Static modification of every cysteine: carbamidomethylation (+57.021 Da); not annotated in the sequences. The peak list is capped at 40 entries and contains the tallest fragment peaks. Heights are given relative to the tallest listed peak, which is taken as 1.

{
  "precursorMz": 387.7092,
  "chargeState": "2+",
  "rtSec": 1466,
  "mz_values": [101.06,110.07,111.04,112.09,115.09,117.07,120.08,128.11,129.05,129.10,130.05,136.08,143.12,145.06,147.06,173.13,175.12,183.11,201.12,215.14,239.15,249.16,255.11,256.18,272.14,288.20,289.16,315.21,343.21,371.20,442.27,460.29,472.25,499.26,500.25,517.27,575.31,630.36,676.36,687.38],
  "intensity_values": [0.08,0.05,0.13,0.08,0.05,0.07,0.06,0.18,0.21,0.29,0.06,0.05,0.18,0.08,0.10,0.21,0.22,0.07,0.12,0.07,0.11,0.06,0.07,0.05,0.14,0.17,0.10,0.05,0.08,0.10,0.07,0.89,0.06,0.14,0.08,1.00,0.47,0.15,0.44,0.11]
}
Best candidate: SGIEVNR
Estimated probability: 0.50
Alternative assignments: SGLEVNR - 0.50
I/L variants: identical fragment masses.
Measured neutral mass: 773.404 Da
Marked peaks (first sequence):
- 517.27: y4
- 175.12: y1
- 630.36: y5
- 272.14: y2-17
- 499.26: y4-18
- 687.38: y6
- 371.20: y3-17
- 289.16: y2
- 112.09: immonium R-17
- 145.06: b2
- 117.07: a2

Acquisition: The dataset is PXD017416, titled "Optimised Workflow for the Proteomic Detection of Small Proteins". Source organism: Bacillus subtilis subsp. subtilis str. 168. Sample details: strain: 168 trp+; material: cells (intracellular proteins); extract: Lys-C digest; method: Q Exactive, HCD. The data were collected using HCD fragmentation.